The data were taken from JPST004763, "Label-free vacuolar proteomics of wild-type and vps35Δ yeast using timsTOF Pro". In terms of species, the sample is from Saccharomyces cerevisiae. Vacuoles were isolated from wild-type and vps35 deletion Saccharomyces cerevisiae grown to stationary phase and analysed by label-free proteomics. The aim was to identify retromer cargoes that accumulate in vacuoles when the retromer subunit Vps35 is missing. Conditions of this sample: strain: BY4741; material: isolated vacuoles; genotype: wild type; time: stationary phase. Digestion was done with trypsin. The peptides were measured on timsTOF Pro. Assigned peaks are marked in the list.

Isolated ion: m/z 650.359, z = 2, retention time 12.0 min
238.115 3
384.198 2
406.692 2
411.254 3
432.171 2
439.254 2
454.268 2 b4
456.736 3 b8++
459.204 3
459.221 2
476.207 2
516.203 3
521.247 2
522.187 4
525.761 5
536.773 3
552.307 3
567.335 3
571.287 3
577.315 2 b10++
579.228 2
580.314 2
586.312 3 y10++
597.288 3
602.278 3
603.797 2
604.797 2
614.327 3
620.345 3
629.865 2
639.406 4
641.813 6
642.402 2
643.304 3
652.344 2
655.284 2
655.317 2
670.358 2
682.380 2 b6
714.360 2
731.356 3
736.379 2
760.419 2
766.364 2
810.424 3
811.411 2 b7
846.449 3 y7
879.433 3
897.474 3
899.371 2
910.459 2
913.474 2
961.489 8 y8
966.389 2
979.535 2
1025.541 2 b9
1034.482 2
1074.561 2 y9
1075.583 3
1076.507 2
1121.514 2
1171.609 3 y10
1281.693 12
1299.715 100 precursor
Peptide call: KPIDIDETIQK (very likely)
Modifications: none
Chemical formula: C57H98N14O20
Calculated monoisotopic mass: 1298.7082 Da
Source protein: Serine/threonine-protein phosphatase PP-Z1 (PPZ1, P26570)
Protein positions: 359-369
Protein's organism: Saccharomyces cerevisiae
Residues the ladder does not order: I5-D6